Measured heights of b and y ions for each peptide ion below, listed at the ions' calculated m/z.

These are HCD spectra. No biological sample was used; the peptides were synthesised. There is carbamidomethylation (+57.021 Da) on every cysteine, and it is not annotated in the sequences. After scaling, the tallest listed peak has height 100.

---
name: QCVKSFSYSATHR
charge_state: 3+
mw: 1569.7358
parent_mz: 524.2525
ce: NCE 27
moz: [571.295,484.263,413.226,734.358,286.151,641.831,821.390,175.119,721.846,367.683,592.296,411.199,528.249,207.116,312.178,242.635,289.096,1055.490,484.733,500.731,388.165,603.292,837.392]
abundance: [100.0,47.0,34.0,33.0,26.0,24.0,24.0,18.0,16.0,15.0,14.0,10.0,9.0,7.0,7.0,6.0,6.0,5.0,4.0,4.0,3.0,3.0,3.0]
ann: ["y5","y4","y3","y6","y5(2+)","y11(2+)","y7","y1","y12(2+)","y6(2+)","y10(2+)","y7(2+)","y9(2+)","y3(2+)","y2","y4(2+)","b2","y9","y8(2+)","b8(2+)","b3","b5","b7"]

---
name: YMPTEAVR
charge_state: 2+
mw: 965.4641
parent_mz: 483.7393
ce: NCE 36
moz: [672.367,575.315,474.267,175.119,336.687,345.224,803.408,274.187,295.111]
abundance: [100.0,51.0,25.0,17.0,17.0,17.0,3.0,2.0,2.0]
ann: ["y6","y5","y4","y1","y6(2+)","y3","y7","y2","b2"]

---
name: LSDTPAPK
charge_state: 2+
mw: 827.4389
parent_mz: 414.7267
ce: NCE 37
moz: [244.166,412.255,715.362,513.303,147.113,315.203,628.330,201.123]
abundance: [100.0,29.0,22.0,16.0,9.0,8.0,7.0,6.0]
ann: ["y2","y4","y7","y5","y1","y3","y6","b2"]

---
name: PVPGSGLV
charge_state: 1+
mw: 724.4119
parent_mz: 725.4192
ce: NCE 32
moz: [529.298,197.128,608.340,628.366,375.224,432.245]
abundance: [100.0,3.0,3.0,3.0,1.0,1.0]
ann: ["y6","b2","b7","y7","y4","y5"]

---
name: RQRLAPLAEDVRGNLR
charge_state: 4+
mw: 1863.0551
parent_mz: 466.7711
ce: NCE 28
moz: [357.722,575.820,415.236,518.307,620.344]
abundance: [100.0,40.0,1.0,1.0,1.0]
ann: ["y6(2+)","b10(2+)","y7(2+)","b9(2+)","y11(2+)"]

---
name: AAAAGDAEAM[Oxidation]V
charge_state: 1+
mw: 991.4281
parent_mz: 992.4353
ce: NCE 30
moz: [657.284,457.204,265.122,728.321,336.159,528.241,285.156,214.119,875.356,143.081]
abundance: [100.0,70.0,62.0,55.0,44.0,44.0,38.0,37.0,14.0,12.0]
ann: ["b8","b6","y2","b9","y3","b7","b4","b3","b10","b2"]

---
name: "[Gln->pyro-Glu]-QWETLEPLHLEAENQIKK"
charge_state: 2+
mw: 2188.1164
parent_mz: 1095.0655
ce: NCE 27
moz: [710.401,1419.795,528.209,275.208,1072.600,1209.659,881.989,641.293,774.923,770.336,1117.531,901.423,959.516,831.465,830.473,1548.838,427.161,1230.615,630.393,1359.658,1559.738,1914.923,388.292,946.510,605.333,147.113,298.119,759.436,1430.695,1801.839,957.965,1322.743,1673.781,1661.922]
abundance: [100.0,88.0,50.0,36.0,28.0,27.0,26.0,23.0,22.0,20.0,20.0,19.0,18.0,17.0,14.0,14.0,13.0,13.0,12.0,12.0,12.0,12.0,11.0,9.0,8.0,7.0,7.0,7.0,7.0,7.0,6.0,5.0,4.0,3.0]
ann: ["y12(2+)","y12","b4","y2","y9","y10","y15(2+)","b5","y13(2+)","b6","b9","b15(2+)","y8","y14(2+)","y7","y13","b3","b10","y5","b11","b13","b16","y3","y16(2+)","y10(2+)","y1","b2","y6","b12","b15","b16(2+)","y11","b14","y14"]

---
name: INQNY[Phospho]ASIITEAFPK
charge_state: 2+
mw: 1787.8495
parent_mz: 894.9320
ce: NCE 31
moz: [244.166,1076.599,805.445,692.361,1005.562,391.234,1433.671,1319.628,228.134,918.529,147.113,356.193,591.314,781.369,462.271,838.390,713.265,470.236]
abundance: [100.0,61.0,59.0,51.0,46.0,33.0,28.0,20.0,18.0,18.0,17.0,13.0,13.0,13.0,12.0,11.0,7.0,5.0]
ann: ["y2","y10","y7","y6","y9","y3","y12","y11","b2","y8","y1","b3","y5","y13(2+)","y4","y14(2+)","b5","b4"]

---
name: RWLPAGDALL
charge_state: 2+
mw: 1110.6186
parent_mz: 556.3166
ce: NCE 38
moz: [796.410,867.447,456.272,132.102,245.186,624.362,681.383,980.531,343.188]
abundance: [100.0,38.0,18.0,8.0,6.0,4.0,4.0,4.0,2.0]
ann: ["b7","b8","b3","y1","y2","b5","b6","b9","b2"]

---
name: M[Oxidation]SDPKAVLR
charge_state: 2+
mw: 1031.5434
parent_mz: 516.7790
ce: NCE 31
moz: [683.456,342.232,350.102,235.075,175.119,458.309,798.483,288.203,586.404,885.515,399.745,443.261,387.271,858.439,293.705,745.355]
abundance: [100.0,89.0,38.0,32.0,26.0,20.0,10.0,7.0,7.0,7.0,6.0,6.0,5.0,4.0,3.0,3.0]
ann: ["y6","y6(2+)","b3","b2","y1","y4","y7","y2","y5","y8","y7(2+)","y8(2+)","y3","b8","y5(2+)","b7"]